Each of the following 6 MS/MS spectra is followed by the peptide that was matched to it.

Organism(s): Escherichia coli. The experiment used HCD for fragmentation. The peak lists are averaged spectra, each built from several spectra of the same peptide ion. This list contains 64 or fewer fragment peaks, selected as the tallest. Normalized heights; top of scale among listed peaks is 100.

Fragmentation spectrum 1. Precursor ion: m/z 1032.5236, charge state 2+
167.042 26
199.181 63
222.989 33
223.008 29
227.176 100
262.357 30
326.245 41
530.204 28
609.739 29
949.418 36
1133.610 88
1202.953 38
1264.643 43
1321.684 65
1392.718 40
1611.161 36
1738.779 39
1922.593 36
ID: IIVAC(+57.02)DAGMGSSAMGAGVLRK [0.90]
PTMs: carbamidomethylation on C5
Assigned peaks: 227.176 b2+; 1133.610 y12+; 1321.684 y14+; 199.181 a2+; 1264.643 y13+; 326.245 b3+; 1392.718 y15+; 1738.779 y18+

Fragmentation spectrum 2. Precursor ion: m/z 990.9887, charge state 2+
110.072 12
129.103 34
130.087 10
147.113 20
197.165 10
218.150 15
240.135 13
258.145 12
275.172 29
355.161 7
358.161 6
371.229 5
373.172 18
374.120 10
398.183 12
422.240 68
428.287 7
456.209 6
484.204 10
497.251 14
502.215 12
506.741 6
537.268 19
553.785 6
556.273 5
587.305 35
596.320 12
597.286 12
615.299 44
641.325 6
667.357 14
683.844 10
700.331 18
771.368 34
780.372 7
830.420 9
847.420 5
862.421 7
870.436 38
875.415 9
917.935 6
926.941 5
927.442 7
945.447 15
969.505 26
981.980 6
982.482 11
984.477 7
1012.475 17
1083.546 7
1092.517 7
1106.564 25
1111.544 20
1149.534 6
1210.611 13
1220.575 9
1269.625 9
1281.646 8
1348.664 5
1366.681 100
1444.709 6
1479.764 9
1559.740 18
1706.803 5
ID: KEDELPYHVVAYDFGAK [0.99]
PTMs: none
Assigned peaks: 1366.681 y12+; 422.240 y4+; 615.299 b5+; 870.436 y8+; 587.305 a5+; 129.103 y1-H2O+; 771.368 y7+; 275.172 y3+; 969.505 y9+; 1106.564 y10+; 1111.544 b9+; 147.113 y1+; 537.268 y5+; 1559.740 b13+; 373.172 b3+; 700.331 y6+; 1012.475 b8+; 218.150 y2+; 667.357 int(PYHVVA); 497.251 int(PYHV); 1210.611 b10+; 240.135 b2-H2O+; 502.215 b4+; 597.286 b5-H2O+; 398.183 int(PYH); 258.145 b2+; 596.320 int(PYHVV); 110.072 imm(H); 982.482 parent-NH3++; 374.120 int(EDE); 130.087 y1-NH3+; 683.844 y12++; 484.204 b4-H2O+; 875.415 b7+; 1269.625 y11+; 1479.764 y13+; 1281.646 b11+; 984.477 a8+; 927.442 y16++ 13C; 355.161 b3-H2O+; 862.421 y15++; 780.372 b13++; 1083.546 a9+; 981.980 parent-H2O++; 358.161 int(DEL); 917.935 b16++; 506.741 b8++; 1444.709 b12+; 641.325 b11++; 553.785 y10++; 926.941 y16++; 556.273 b9++; 1706.803 b14+; 1348.664 y12-H2O+; 847.420 a7+

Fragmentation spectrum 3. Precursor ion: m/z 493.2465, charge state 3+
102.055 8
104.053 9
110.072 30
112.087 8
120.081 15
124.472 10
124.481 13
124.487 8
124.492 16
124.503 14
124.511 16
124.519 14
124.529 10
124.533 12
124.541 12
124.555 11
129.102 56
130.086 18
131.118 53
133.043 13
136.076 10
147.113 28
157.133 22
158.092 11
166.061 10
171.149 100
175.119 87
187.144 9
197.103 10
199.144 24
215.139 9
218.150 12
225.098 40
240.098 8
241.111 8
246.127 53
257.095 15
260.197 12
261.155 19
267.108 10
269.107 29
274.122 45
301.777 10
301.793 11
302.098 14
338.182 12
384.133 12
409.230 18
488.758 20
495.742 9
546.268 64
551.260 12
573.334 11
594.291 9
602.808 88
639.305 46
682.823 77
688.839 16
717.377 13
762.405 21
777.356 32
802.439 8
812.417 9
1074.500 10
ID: IC(+57.02)ITGRPESSMAR [0.99]
PTMs: carbamidomethylation on C2
Assigned peaks: 602.808 y11++; 175.119 y1+; 682.823 y12++; 546.268 y10++; 246.127 a2+; 274.122 b2+; 777.356 y7+; 133.043 imm(C(cam)); 551.260 y5+; 158.092 y1-NH3+; 1074.500 y10-NH3+; 104.053 imm(M); 594.291 y11-NH3++; 495.742 y9++; 102.055 imm(E); 112.087 imm(R-NH3)

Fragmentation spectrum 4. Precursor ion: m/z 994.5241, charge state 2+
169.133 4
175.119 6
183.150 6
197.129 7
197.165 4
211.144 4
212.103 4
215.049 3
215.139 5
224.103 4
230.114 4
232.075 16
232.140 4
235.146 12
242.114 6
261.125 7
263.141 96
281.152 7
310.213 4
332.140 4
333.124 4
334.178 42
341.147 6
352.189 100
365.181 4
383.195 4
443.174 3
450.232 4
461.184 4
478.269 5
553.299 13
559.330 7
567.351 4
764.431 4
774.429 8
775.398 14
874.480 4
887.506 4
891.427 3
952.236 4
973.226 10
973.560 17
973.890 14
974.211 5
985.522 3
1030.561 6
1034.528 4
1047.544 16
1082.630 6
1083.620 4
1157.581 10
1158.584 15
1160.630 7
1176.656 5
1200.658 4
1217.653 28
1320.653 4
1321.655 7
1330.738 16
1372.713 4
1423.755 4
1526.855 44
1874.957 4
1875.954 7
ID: IPYIEGDGIGVDVTPAMLK [0.90]
PTMs: none
Assigned peaks: 559.330 y5+; 1875.954 y18+ 13C; 183.150 a2+; 1030.561 y10+; 478.269 y9-H2O++; 211.144 b2+; 1874.957 y18+; 1372.713 y14+; 1200.658 y12+; 874.480 y8+; 985.522 parent-H2O++

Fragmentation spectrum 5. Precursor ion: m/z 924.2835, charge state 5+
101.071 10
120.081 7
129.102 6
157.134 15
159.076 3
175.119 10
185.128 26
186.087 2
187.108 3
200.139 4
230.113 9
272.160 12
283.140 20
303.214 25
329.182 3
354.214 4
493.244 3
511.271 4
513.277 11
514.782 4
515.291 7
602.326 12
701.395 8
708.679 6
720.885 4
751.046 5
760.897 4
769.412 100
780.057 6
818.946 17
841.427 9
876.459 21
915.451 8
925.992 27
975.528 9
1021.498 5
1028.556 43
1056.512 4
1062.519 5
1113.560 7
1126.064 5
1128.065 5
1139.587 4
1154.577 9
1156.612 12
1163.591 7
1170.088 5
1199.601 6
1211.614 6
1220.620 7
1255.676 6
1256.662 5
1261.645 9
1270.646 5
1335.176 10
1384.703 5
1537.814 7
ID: IASPESQQIHVWNLNHEGALTLTQVVDVPGQVQPMVVSPDKR [0.90]
PTMs: none
Assigned peaks: 769.412 y14++; 1028.556 y9+; 925.992 y17++; 185.128 b2+; 303.214 y2+; 876.459 y16++; 283.140 int(PGQ); 818.946 y15++; 157.134 a2+; 1156.612 y10+; 272.160 b3+; 602.326 y5+; 513.277 y14+++; 175.119 y1+; 101.071 imm(Q); 975.528 y18++; 1261.645 b23-H2O++; 230.113 int(TQ); 701.395 y6+; 1163.591 b21++; 515.291 y4+; 1537.814 y14+; 1255.676 y11+; 1211.614 b22-NH3++; 1270.646 b23++; 1256.662 y11+ 13C; 760.897 y14-NH3++; 1056.512 b19++; 720.885 y13++; 1139.587 y10-NH3+; 514.782 y9++; 187.108 int(VS); 329.182 int(TQV); 159.076 int(AS); 186.087 int(GQ)

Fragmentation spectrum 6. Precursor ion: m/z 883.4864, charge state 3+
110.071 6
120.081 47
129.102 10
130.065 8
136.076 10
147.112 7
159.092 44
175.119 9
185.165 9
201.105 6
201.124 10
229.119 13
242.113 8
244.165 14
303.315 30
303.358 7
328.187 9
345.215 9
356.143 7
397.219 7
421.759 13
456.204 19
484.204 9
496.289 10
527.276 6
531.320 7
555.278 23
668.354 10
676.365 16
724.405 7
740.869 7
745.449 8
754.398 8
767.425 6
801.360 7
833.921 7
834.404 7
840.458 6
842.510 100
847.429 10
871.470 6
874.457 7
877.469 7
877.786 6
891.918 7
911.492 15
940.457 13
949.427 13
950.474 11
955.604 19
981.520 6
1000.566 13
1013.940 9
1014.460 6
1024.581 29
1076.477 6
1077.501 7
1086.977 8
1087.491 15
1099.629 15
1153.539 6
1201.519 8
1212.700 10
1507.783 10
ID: ISEFLHLALPEEQWLPTISGVLR [0.90]
PTMs: none
Assigned peaks: 842.510 y8+; 120.081 imm(F); 159.092 imm(W); 1024.581 b9+; 955.604 y9+; 911.492 b8+; 421.759 y8++; 1507.783 b13+; 847.429 b14++; 201.124 b2+; 484.204 int(PEEQ); 175.119 y1+; 754.398 b13++; 745.449 y7+; 877.469 parent-H2O+++; 397.219 int(WLP); 356.143 int(PEE); 531.320 y5+; 840.458 b7+; 110.071 imm(H)